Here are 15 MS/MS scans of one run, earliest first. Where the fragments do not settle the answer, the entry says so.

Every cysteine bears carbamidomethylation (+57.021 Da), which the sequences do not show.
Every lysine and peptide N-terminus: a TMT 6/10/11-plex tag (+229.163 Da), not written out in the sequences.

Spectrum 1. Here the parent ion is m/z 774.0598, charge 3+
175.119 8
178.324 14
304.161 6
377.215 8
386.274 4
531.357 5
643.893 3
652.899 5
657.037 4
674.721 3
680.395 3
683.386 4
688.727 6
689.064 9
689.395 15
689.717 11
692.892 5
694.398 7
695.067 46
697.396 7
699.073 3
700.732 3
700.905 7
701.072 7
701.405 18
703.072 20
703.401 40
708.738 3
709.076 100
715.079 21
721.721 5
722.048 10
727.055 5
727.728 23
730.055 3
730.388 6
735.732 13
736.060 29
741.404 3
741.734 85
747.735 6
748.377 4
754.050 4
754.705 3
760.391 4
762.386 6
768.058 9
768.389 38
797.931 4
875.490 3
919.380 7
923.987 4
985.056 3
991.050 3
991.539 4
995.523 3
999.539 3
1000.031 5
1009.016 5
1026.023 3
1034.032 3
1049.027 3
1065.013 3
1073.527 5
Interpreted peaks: nothing assigned
Sequence: unassigned
Observed mass: 2319.158 Da

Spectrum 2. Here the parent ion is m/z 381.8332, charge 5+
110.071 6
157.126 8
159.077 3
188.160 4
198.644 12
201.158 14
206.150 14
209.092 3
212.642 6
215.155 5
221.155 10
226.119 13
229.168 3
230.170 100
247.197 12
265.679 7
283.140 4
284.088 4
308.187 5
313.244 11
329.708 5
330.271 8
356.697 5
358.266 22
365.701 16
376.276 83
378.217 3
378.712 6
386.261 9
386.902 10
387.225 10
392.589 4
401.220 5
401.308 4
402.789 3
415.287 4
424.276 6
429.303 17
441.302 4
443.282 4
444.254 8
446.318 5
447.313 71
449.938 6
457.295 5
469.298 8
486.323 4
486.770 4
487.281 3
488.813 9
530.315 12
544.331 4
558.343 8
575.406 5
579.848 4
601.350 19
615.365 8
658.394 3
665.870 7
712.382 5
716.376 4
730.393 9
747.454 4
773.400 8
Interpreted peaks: 376.276 y1; 747.454 y4; 392.589 y6^3; 601.350 b3; 730.393 b4; 544.331 b5^2; 579.848 b6^2; 358.266 y1-18; 712.382 b4-18; 230.170 whole tag
Sequence: LEEEKAQRSK (0.30)
Observed mass: 1904.130 Da

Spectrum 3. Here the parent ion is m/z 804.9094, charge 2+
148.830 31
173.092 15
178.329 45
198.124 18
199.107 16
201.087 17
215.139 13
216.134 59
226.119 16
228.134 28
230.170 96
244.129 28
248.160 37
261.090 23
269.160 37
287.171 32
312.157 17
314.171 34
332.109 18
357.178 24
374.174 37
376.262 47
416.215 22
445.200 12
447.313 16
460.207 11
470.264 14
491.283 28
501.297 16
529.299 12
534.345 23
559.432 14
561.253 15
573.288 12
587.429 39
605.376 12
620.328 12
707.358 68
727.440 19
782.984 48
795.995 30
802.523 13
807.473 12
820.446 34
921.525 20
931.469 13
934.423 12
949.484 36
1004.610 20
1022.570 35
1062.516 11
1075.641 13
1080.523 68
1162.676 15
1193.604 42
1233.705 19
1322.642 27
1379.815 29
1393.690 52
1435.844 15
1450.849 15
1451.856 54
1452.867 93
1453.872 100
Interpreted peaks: nothing assigned
Sequence: unidentified
Observed mass: 1607.804 Da
A peptide near this m/z would explain some peaks: KTNTTASAK/2 at m/z 805.00, with 447.313 y2; 534.345 y3; 802.523 b3; 807.473 y6; 921.525 y7; 1004.610 b5; 1022.570 y8; 1162.676 b7

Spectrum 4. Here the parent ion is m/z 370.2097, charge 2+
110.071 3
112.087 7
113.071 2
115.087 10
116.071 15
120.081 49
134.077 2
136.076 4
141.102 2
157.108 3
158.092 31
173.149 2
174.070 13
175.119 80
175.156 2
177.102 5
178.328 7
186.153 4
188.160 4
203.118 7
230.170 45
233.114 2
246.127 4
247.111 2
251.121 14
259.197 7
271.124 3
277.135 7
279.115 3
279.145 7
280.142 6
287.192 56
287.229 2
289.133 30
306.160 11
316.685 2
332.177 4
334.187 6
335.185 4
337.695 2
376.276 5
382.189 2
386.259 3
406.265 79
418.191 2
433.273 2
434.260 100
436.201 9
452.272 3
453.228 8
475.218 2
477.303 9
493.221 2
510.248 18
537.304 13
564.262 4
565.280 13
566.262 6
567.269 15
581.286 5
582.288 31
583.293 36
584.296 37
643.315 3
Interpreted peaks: nothing assigned
Sequence: not identified
Observed mass: 738.405 Da

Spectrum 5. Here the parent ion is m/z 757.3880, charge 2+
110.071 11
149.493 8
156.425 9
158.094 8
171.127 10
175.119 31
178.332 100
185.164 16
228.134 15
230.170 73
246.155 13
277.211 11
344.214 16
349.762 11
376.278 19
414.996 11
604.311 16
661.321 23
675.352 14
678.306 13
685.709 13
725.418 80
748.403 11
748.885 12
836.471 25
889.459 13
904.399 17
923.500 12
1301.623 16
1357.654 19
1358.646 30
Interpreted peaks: 376.278 y1; 836.471 y5; 923.500 y6; 344.214 b1; 678.306 b4; 904.399 b6; 230.170 whole tag
Sequence: NCSSPEFSK (0.85)
Share of listed intensity explained: 26%; Taxon: Homo sapiens; Observed mass: 1512.761 Da

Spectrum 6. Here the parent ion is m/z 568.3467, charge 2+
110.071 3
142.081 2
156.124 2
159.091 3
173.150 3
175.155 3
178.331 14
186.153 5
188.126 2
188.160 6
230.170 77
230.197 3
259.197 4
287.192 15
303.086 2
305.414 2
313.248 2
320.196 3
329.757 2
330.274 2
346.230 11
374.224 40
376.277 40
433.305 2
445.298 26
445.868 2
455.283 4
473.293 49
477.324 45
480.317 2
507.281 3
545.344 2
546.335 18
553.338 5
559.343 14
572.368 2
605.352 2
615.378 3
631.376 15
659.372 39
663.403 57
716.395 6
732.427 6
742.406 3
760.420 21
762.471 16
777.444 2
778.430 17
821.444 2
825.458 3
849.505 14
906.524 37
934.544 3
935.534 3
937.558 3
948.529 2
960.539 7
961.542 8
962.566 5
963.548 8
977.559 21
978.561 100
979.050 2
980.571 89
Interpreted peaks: nothing assigned
Sequence: none found
Observed mass: 1134.679 Da

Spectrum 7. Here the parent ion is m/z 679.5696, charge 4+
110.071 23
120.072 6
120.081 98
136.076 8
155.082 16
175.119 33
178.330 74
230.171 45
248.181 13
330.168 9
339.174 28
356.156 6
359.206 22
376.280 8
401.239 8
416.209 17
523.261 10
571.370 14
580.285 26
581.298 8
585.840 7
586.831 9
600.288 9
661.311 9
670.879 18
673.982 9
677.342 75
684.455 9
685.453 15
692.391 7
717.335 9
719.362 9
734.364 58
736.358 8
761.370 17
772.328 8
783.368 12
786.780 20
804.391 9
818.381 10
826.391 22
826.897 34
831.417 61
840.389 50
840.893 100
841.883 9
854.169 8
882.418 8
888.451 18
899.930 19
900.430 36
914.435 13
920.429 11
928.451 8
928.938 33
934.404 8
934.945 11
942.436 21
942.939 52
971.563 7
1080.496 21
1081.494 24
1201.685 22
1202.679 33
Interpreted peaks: nothing assigned
Sequence: not identified
Observed mass: 2714.249 Da

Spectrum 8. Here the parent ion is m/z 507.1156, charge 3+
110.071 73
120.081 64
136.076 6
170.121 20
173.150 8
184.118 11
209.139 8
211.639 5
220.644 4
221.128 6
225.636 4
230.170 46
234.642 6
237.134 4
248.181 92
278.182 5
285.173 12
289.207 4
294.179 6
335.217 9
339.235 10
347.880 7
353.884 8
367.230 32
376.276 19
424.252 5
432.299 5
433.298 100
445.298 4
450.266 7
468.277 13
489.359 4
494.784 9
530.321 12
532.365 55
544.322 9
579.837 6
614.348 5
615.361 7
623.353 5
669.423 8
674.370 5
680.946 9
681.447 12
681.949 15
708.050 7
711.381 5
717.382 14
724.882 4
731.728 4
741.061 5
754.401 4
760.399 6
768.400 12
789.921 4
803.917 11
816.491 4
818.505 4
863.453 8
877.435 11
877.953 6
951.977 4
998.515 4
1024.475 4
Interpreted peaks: nothing assigned
Sequence: no reliable match
Observed mass: 1518.325 Da

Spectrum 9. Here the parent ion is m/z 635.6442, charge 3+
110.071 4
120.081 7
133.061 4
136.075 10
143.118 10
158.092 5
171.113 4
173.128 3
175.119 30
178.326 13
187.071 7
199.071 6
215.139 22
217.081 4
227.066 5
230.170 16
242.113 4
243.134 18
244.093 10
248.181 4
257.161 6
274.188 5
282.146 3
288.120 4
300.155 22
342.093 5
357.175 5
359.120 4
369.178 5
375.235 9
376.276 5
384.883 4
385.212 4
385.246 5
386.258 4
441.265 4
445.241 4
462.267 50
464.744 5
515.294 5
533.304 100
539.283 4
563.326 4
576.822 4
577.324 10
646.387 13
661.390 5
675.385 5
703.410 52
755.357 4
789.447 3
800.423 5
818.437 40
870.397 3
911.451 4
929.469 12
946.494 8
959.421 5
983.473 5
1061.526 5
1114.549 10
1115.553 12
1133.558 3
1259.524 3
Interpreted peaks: nothing assigned
Sequence: none found
Observed mass: 1903.911 Da

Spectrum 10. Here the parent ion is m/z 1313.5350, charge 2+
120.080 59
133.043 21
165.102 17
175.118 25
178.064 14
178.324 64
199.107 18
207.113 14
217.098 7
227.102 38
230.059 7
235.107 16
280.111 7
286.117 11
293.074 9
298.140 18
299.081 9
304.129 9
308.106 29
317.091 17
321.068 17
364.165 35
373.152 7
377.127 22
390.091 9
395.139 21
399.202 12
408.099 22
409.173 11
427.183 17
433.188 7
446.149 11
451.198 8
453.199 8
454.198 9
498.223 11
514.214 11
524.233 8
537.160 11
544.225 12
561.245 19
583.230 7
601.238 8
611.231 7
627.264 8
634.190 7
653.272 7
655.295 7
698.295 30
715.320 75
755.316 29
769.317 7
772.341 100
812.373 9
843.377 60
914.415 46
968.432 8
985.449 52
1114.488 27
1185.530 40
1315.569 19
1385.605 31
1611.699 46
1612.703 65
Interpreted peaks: nothing assigned
Sequence: no reliable match
Observed mass: 2625.055 Da

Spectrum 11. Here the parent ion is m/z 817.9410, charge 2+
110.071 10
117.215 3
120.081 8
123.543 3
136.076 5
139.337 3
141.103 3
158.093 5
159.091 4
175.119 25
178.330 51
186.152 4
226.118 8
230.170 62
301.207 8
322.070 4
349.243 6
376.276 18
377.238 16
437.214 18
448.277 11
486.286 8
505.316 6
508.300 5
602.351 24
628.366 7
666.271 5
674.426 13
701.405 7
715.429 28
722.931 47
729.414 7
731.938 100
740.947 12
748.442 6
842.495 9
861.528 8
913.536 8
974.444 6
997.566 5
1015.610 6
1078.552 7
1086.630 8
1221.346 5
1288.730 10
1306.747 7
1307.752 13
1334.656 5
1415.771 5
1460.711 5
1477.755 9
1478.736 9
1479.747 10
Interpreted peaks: 175.119 y1; 437.214 y3; 1078.552 y10; 1334.656 y13; 301.207 b1; 486.286 b3; 628.366 b5; 729.414 b6; 842.495 b7; 913.536 b8; 158.093 y1-17; 120.081 F immonium; 230.170 whole tag
Sequence: AGQAATLALGDFDR (0.85)
Share of listed intensity explained: 26%; Taxon: Homo sapiens; Observed mass: 1633.867 Da

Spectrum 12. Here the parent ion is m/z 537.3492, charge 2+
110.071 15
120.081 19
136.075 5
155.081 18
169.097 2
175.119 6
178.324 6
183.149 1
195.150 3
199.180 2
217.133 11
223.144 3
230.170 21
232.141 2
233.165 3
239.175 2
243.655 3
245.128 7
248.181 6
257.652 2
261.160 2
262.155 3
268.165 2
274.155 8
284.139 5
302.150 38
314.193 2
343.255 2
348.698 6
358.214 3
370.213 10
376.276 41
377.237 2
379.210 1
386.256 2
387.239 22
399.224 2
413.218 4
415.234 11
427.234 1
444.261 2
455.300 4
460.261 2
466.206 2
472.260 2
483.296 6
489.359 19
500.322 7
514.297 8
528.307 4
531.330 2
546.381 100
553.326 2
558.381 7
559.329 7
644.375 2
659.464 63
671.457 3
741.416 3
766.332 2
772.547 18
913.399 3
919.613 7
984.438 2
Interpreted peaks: nothing assigned
Sequence: unknown
Observed mass: 1072.684 Da

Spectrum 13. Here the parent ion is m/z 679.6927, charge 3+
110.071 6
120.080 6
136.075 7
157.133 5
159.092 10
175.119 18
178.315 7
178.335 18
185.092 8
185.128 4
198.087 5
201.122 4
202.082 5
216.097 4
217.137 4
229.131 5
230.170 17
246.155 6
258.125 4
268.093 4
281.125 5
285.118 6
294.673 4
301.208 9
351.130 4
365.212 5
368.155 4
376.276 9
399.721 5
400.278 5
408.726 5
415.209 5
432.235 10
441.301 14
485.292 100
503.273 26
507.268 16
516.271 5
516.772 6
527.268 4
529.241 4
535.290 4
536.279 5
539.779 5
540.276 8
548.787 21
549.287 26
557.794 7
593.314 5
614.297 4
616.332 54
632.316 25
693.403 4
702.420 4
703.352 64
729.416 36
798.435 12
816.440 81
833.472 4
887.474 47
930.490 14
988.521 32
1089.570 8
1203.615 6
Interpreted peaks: nothing assigned
Sequence: unknown
Observed mass: 2036.056 Da

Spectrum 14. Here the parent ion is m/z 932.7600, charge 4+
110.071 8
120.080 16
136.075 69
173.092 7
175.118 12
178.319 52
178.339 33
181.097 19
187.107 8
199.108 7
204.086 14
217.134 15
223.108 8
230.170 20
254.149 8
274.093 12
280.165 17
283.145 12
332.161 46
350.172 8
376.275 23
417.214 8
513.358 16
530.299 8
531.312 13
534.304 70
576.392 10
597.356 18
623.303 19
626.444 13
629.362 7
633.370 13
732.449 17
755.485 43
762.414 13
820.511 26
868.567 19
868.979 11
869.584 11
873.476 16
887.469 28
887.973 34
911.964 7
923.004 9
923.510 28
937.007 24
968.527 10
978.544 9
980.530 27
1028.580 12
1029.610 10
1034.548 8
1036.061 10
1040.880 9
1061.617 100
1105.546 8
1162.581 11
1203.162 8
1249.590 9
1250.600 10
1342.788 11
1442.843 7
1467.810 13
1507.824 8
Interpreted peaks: nothing assigned
Sequence: no peptide assigned
Observed mass: 3727.011 Da

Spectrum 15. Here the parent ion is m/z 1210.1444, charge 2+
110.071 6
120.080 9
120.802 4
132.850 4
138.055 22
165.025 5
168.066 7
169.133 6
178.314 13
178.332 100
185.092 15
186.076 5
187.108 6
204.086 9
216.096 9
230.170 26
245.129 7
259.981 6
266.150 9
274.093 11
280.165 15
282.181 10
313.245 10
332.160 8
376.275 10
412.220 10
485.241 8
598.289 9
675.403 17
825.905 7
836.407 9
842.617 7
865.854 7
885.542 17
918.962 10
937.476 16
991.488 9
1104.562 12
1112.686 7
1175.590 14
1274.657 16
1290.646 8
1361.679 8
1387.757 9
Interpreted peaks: nothing assigned
Sequence: no reliable match
Observed mass: 2418.274 Da

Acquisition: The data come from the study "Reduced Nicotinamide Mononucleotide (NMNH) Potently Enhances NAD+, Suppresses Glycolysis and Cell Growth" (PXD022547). Sample organism: Homo sapiens. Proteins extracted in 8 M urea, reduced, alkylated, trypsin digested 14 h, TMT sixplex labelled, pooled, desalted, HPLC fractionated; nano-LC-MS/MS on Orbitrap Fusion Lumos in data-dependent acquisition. Proteolysis: trypsin. Instrument: Orbitrap Fusion Lumos (fragmentation by HCD).